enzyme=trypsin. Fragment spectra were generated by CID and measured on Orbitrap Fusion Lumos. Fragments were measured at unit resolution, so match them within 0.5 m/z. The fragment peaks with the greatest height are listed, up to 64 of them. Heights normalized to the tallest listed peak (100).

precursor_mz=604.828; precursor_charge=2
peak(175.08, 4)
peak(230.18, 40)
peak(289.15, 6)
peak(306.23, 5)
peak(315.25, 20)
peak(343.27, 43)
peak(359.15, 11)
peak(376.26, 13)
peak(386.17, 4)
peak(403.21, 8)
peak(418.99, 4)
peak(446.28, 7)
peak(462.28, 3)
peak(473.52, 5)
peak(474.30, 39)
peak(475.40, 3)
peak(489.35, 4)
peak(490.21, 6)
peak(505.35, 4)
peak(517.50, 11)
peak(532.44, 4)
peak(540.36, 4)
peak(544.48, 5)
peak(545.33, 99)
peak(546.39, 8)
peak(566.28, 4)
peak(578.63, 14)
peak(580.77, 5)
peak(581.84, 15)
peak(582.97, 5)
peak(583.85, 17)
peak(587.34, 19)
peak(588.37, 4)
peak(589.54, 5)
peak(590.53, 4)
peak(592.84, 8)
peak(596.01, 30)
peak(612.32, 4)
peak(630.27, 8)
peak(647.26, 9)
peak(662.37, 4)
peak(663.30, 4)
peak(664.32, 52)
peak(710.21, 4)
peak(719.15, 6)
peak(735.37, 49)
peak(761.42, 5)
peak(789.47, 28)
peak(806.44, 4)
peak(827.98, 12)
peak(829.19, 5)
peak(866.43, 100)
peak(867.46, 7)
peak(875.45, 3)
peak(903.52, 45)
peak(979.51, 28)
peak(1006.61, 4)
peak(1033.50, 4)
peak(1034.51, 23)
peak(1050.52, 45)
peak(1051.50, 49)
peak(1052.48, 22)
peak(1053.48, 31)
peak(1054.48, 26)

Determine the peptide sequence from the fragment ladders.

Charge 2+ and m/z 604.828 put the neutral mass of the precursor at 1207.641 Da.

y ions read from the C-terminal end; the starting point is water plus a proton (19.018):
y1 175.08: +156.06 = R
y2 306.23: +131.15 = M
y? 664.32: +358.09 = a gap, not read here
y? 735.37: +71.05 = A
y? 866.43: +131.06 = M
Taking the last y ion from MH+ leaves 342.22 = L/I with the terminal +229.16

b ladder as read from the N-terminus, with a proton (1.007) as the base:
b1 343.27: +342.26 = L/I with the terminal +229.16
b2 474.30: +131.03 = M
b3 545.33: +71.03 = A
b5 789.47: +244.14 = a gap, perhaps D + E, or F + P, or L/I + M, or M(+15.99) + P
b6 903.52: +114.05 = N
b7 1034.51: +130.99 = M
Final b -> MH+ less water: 156.13 = R

Partial sequence: (tmt)-LMA(244.14 Da)NMR. Mass does not tell L from I, so L stands for either.

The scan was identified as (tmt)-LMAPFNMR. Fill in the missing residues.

244.14: PF, 244.121 by calculation
The whole peptide comes to 1207.641 Da, against 1207.641 measured.

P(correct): 99%
Assignments: 175.08 is y1, 289.15 is y2-NH3, 306.23 is y2, 315.25 is a1, 343.27 is b1, 403.21 is y3-NH3, 446.28 is a2, 474.30 is b2, 475.40 is b2 iso1, 545.33 is b3, 546.39 is b3 iso1, 596.01 is parent-H2O++, 647.26 is y5-NH3, 664.32 is y5, 735.37 is y6, 761.42 is a5, 789.47 is b5, 866.43 is y7, 867.46 is y7 iso1, 903.52 is b6, 1034.51 is b7